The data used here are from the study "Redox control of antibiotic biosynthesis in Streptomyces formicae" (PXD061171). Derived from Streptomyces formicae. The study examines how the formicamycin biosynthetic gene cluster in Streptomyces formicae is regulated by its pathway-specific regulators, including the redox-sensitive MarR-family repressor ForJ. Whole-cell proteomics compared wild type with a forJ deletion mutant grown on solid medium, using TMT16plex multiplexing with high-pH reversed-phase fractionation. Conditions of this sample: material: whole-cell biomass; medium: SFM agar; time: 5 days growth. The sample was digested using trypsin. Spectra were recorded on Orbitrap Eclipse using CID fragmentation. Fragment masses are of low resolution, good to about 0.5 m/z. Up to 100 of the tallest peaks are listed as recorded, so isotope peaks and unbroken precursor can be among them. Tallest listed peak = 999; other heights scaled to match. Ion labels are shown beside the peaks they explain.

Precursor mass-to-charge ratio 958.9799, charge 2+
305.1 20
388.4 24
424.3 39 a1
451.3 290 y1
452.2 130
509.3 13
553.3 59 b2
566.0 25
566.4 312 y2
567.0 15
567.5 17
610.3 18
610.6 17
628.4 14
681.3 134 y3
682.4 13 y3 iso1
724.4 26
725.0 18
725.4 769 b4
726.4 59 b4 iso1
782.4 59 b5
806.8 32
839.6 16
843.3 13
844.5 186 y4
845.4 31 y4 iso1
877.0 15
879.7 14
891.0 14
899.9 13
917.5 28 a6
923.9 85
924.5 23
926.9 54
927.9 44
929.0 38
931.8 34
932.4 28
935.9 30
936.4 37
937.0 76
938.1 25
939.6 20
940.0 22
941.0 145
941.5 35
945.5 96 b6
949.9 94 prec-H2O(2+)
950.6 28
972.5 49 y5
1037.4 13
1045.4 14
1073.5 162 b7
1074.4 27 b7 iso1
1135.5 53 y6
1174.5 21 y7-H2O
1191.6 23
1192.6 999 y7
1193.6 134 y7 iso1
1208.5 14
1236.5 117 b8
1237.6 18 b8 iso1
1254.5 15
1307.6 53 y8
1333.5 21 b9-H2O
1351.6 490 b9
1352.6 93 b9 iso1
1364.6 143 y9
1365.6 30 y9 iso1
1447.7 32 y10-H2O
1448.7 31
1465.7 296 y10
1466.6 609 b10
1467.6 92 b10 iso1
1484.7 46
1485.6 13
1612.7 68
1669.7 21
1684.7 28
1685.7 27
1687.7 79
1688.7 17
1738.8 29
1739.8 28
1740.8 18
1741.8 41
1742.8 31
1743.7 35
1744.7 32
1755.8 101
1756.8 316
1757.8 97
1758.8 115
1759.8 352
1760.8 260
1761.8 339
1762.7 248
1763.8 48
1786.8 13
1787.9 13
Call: [TMTpro]-FTGDGYQYDDK[TMTpro], confident
Mass error: +0.2 ppm | Backbone bonds with an ion: 10 of 10 | From protein: Penicillin amidase (KY5_3385c, A0A291QA90) | Residues: 401-411 | Species: Streptomyces formicae | Order not shown by the fragments: none